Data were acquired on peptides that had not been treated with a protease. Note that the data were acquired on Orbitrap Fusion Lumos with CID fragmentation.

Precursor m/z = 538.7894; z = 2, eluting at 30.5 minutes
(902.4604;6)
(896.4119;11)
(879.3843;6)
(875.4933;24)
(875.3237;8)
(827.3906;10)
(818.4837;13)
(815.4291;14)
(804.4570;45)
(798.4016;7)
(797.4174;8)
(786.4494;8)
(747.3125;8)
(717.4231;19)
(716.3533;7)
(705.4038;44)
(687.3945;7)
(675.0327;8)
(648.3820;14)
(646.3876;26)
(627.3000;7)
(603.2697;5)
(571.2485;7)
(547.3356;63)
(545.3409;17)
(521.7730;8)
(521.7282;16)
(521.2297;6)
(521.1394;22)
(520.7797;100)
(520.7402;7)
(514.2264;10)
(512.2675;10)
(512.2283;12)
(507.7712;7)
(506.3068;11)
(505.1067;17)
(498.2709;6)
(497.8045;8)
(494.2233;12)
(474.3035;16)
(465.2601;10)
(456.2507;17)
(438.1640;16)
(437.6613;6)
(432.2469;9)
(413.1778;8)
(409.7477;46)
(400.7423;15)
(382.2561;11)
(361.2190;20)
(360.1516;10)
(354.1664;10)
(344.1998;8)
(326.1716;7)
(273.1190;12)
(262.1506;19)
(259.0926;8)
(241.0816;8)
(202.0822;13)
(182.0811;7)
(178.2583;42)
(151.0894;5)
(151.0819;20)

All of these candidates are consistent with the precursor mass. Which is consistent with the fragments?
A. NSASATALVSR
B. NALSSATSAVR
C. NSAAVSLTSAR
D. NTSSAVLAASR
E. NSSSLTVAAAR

A: NSASATALVSR. How many b and y ions does each candidate match? 15 for A, 1 for B, 5 for C, 3 for D and 3 for E.

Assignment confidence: confident
Explained peaks: y8 (804.4570); y6 (646.3876); y9 (875.4933); y3 (361.2190); y2 (262.1506); y7 (717.4231); y5 (545.3409); y4 (474.3035); b9 (815.4291); b2 (202.0822); b3 (273.1190); b6-H2O (514.2264); b4 (360.1516); b5-H2O (413.1778); b9-H2O (797.4174); y8-H2O (786.4494); b8 (716.3533); b9-NH3 (798.4016); b10 (902.4604); b7 (603.2697)